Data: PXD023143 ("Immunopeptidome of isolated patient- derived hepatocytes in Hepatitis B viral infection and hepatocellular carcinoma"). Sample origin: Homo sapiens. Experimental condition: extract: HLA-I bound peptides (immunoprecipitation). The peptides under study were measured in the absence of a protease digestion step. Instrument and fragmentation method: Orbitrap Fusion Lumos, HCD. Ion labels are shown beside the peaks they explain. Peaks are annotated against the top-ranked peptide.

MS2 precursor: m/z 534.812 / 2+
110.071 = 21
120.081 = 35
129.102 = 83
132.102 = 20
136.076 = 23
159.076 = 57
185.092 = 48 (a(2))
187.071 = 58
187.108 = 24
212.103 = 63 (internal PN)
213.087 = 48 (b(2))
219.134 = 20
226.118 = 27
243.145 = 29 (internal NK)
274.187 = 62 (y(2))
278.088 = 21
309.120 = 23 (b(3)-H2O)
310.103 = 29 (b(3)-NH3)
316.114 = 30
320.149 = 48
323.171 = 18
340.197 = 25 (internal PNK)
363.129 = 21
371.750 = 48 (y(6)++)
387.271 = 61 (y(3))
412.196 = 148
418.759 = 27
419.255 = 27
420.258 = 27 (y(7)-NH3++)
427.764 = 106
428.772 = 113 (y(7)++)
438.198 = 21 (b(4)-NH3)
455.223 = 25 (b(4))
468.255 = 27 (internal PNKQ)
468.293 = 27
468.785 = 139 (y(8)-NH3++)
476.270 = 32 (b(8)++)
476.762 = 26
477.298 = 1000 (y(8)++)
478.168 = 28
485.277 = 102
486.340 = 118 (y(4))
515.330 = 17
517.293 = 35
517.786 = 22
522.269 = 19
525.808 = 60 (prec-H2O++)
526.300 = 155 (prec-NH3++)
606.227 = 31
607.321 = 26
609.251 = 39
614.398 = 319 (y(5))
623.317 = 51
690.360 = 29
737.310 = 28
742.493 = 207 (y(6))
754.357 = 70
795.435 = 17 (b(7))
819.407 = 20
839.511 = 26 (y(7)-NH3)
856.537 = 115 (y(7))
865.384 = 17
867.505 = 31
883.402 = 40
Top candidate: DPNKQVIRV (prob. 99%)
PTMs: none | Chemical formula: C46H81N15O14 | Theoretical neutral mass: 1067.6087 Da | Share of listed intensity explained: 66% | Bonds covered: 8 of 8 | Protein: Eukaryotic translation initiation factor 3 subunit D (EIF3D, O15371) | Measured neutral mass: 1067.609 Da
Likely interfering peptide: DAEM(ox)TTRMV (2+, m/z 535.24): 187.071 (b(2)) | 316.114 (b(3)) | 607.321 (y(5)) | 754.357 (y(6)) | 883.402 (y(7))